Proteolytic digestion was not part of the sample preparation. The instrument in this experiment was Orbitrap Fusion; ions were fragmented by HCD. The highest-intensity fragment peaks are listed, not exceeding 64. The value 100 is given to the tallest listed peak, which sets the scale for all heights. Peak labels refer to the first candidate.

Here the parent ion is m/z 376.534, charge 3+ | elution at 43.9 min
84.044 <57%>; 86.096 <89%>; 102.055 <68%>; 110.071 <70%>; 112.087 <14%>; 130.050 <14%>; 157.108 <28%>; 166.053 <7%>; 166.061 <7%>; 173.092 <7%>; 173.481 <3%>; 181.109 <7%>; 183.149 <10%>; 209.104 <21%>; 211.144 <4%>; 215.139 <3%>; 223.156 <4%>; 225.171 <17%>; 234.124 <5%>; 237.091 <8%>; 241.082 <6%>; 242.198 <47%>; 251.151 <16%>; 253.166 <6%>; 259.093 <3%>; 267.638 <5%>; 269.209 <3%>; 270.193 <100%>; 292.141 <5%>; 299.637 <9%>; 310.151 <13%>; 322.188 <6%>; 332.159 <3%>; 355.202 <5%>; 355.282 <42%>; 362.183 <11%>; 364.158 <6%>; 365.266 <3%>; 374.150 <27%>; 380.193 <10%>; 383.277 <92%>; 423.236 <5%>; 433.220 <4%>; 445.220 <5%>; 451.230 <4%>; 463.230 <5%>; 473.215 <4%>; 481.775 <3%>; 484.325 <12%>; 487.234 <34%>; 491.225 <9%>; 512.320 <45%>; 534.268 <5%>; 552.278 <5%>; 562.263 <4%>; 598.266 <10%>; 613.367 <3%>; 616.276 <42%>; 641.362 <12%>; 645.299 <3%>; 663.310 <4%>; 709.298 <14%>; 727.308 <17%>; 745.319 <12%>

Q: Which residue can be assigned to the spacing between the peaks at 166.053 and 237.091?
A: For a gap of 71.038, the match is alanine (A), with residue mass 71.037.

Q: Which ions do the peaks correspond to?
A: 270.193 b2; 383.277 b3; 86.096 Imm-L/I; 110.071 Imm-H; 102.055 Imm-E; 84.044 Imm-E-H2O; 242.198 a2; 512.320 b4; 616.276 y5; 355.282 a3; 487.234 y4; 374.150 y3; 209.104 HA internal; 727.308 y6-H2O; 251.151 IH internal; 112.087 Imm-R-NH3; 310.151 y3-CH4SO; 745.319 y6; 641.362 b5; 484.325 a4; 362.183 EIH-H2O internal; 380.193 EIH internal; 598.266 y5-H2O; 299.637 y5-H2O²⁺; 237.091 y2; 181.109 HA-CO internal; 166.053 y1; 173.092 y2-CH4SO; 364.158 y6-H2O²⁺; 322.188 IHA internal; 253.166 b2-NH3; 241.082 EE-H2O internal; 355.202 prec-CH4SO³⁺; 552.278 y5-CH4SO; 423.236 y4-CH4SO; 451.230 EIHA internal; 223.156 IH-CO internal; 613.367 a5; 481.775 b8²⁺; 365.266 b3-H2O; 259.093 EE internal

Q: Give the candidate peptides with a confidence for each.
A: RLLEEIHAM(+15.99)
Confidence: high, 99%

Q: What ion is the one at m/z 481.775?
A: The signal at m/z 481.775 corresponds to b8²⁺, namely the first 8 residues (RLLEEIHA), charge 2+.